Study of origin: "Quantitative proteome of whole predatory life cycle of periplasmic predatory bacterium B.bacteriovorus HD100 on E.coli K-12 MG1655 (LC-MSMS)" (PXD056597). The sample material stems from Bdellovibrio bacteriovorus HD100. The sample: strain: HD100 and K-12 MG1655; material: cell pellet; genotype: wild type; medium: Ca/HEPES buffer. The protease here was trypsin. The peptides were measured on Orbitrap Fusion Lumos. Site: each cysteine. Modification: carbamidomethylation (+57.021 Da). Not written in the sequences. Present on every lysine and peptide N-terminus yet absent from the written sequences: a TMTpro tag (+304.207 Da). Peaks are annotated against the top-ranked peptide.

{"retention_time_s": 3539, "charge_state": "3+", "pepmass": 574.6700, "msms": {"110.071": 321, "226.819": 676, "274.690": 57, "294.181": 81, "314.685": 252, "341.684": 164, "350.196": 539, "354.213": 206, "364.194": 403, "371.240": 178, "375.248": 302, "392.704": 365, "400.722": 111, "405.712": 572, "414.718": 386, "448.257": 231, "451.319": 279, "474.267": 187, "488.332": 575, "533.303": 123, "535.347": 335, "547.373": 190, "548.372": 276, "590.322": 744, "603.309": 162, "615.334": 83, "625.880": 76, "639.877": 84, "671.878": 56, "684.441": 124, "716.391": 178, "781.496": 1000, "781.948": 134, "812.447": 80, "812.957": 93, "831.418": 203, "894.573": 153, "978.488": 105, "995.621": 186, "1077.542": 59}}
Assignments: y3 +PVR 371.240 | y6 +TLV 684.441 | y7 +P 781.496 | y8 +L 894.573 | y9 +T 995.621 | b2 +NN 533.303 | b3 +G 590.322 | b4^2 +H 364.194 | b5^2 +T 414.718 | y3-17 354.213 | b5-18^2 405.712 | b11-17^2 716.391 | imm. H 110.071
Interpretation: NNGHTLPTLVPVR
Conf.: 0.99
Chemical formula: C70[13C]7H129N21[15N]2O21 | Calculated mass: 1720.9909 Da | Error: -1.6 ppm | Explained intensity: 44% | Bond coverage: 7 of 12 | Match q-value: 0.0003 | Protein: Uncharacterized protein (Bd0221, Q6MR77) | Organism: Bdellovibrio bacteriovorus | Neutral mass: 1720.988 Da | Residues the ladder does not order: N1-N2, T8-V10, P11-R13